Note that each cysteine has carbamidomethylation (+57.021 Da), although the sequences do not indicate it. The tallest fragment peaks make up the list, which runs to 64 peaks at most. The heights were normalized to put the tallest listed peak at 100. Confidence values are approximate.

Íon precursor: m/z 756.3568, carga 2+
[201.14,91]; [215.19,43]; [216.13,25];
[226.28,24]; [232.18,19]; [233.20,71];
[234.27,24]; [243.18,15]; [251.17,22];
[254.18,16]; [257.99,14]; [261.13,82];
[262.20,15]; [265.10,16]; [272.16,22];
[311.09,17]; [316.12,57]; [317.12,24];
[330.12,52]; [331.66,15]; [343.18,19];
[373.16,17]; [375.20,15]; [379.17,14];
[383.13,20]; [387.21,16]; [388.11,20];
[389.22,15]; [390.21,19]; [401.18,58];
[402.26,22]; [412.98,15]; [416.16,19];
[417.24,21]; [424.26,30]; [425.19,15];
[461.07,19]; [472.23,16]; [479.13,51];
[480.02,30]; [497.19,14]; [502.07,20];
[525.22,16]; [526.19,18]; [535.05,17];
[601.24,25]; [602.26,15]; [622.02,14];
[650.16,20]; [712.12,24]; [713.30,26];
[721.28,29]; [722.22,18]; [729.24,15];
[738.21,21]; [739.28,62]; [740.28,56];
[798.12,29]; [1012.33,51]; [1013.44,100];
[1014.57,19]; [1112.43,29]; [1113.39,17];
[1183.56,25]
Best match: SIEAVSQFDEQMK (secure)
Modified residues: none
Theoretical neutral mass: 1510.6974 Da
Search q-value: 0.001
Source protein: UPF0157 protein YqkA (yqkA, P54564)
Observed mass: 1510.699 Da
Order taken from the database: S1-I2, S6-F8, E10-K13
Identified fragments:
[201.14,91] [b2]; [215.19,43] [?]; [216.13,25] [?];
[226.28,24] [?]; [232.18,19] [?]; [233.20,71] [?];
[234.27,24] [?]; [243.18,15] [?]; [251.17,22] [?];
[254.18,16] [?]; [257.99,14] [?]; [261.13,82] [?];
[262.20,15] [?]; [265.10,16] [?]; [272.16,22] [?];
[311.09,17] [?]; [316.12,57] [?]; [317.12,24] [?];
[330.12,52] [b3]; [331.66,15] [?]; [343.18,19] [?];
[373.16,17] [a4]; [375.20,15] [?]; [379.17,14] [?];
[383.13,20] [b4-H2O]; [387.21,16] [?]; [388.11,20] [y3-H2O];
[389.22,15] [?]; [390.21,19] [?]; [401.18,58] [b4];
[402.26,22] [b4+i]; [412.98,15] [?]; [416.16,19] [?];
[417.24,21] [?]; [424.26,30] [?]; [425.19,15] [?];
[461.07,19] [?]; [472.23,16] [a5]; [479.13,51] [?];
[480.02,30] [?]; [497.19,14] [?]; [502.07,20] [?];
[525.22,16] [?]; [526.19,18] [?]; [535.05,17] [y4];
[601.24,25] [?]; [602.26,15] [?]; [622.02,14] [?];
[650.16,20] [y5]; [712.12,24] [?]; [713.30,26] [?];
[721.28,29] [?]; [722.22,18] [?]; [729.24,15] [?];
[738.21,21] [?]; [739.28,62] [?]; [740.28,56] [?];
[798.12,29] [?]; [1012.33,51] [y8]; [1013.44,100] [?];
[1014.57,19] [?]; [1112.43,29] [?]; [1113.39,17] [?];
[1183.56,25] [?]

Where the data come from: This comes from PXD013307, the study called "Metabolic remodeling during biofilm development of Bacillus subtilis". The sample under study is from Bacillus subtilis subsp. subtilis NCIB 3610 = ATCC 6051 = DSM 10. Sample conditions: strain: NCIB 3610; material: pellicle biofilm cells; time: 32 h. The enzyme used for digestion was trypsin. For these spectra the fragmentation method was HCD. Fragment tolerance: 0.5 m/z.